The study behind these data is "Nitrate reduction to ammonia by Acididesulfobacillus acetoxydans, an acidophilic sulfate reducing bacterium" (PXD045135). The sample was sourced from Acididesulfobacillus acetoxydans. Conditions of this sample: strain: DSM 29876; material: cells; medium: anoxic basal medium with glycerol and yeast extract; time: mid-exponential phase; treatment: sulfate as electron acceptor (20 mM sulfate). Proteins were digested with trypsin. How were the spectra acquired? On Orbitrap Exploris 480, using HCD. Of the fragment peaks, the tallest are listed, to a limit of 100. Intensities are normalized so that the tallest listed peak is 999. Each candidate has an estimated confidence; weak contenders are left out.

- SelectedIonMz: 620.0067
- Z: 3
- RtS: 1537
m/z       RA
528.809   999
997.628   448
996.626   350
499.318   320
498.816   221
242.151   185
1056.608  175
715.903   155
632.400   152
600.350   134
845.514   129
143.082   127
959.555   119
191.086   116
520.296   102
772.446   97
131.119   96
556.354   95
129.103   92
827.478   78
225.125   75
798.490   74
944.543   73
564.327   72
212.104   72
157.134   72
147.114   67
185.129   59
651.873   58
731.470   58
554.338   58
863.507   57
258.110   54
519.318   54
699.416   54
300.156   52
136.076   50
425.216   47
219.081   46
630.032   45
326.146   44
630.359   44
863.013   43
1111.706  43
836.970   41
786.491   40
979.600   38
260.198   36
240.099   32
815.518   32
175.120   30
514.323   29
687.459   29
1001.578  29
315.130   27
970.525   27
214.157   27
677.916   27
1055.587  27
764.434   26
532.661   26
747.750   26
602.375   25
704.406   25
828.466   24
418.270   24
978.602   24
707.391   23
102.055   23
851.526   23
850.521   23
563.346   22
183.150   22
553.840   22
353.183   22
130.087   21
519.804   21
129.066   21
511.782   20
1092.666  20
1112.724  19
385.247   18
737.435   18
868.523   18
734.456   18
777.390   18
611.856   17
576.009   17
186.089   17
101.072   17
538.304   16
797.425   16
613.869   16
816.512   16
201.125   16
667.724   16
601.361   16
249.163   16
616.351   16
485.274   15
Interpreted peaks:
y1 +R	175.120
y10^2+	616.351
y11^2+ +A	651.873
y12^2+ +Q	715.903
y13^2+ +I	772.446
y14^2+ +E	836.970
b3 +GGA	186.089
b4 +E	315.130
y12-NH3^2+	707.391
Q immonium	101.072
E immonium	102.055
Putative peptide: GGAEIQAQMLRDALKTR - very likely, 90%
Chemical formula: C77H136N26O25S
Monoisotopic mass: 1856.9891 Da
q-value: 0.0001
Protein match: Glycosyl transferase, family 1 (DEACI_0195, A0A8S0W677)
Protein positions: 15-31
Taxon: Acididesulfobacillus acetoxydans
Neutral mass: 1856.998 Da
Stretches of unproven order: G1-A3, Q8-T16
Looks chimeric with: LAPNNVLTSALK/2 at m/z 620.87, with y1 147.114, b2 185.129, y2 260.198, y4 418.270, y5 519.318, y6 632.400, y7 731.470, y8 845.514, y9 959.555, y10 1056.608